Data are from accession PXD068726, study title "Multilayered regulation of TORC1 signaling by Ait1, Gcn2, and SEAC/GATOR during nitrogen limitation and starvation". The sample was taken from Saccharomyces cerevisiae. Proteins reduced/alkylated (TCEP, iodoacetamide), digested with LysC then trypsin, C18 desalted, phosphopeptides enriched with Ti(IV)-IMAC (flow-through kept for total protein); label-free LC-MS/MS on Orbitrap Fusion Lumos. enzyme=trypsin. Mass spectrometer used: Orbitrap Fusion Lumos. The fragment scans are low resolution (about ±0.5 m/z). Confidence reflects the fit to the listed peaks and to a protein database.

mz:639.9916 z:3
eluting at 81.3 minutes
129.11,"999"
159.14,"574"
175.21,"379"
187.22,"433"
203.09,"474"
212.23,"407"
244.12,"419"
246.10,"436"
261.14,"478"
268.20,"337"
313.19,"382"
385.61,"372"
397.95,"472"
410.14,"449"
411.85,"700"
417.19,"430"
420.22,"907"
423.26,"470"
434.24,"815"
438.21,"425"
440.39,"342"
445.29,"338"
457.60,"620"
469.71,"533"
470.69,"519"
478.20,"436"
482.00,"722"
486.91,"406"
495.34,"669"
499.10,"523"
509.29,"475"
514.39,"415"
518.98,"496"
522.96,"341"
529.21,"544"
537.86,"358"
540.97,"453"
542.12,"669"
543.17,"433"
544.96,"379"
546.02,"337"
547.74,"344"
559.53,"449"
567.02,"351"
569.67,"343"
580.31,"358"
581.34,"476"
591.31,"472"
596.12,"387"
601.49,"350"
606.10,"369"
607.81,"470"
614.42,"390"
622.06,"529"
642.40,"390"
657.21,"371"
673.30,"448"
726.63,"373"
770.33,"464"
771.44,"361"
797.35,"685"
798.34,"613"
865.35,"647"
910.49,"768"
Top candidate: RLLEEVGLAS[Phospho]PSSTHNK
Match confidence: confident
Formula: C78H133N24O30P; Calculated monoisotopic mass: 1916.9357 Da; Precursor mass error: +9.0 ppm; Cleavages seen: 7 of 16; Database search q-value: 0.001; Organism: Saccharomyces cerevisiae; Neutral mass: 1916.953 Da
Labelled peaks: a(1) or y(1)-H2O 129.11, y(2) 261.14, y(3) 397.95, y(4) 499.10, precursor-H3PO4(3+) 607.81, y(6) 673.30, y(7) 770.33, b(7) 797.35, b(8) 910.49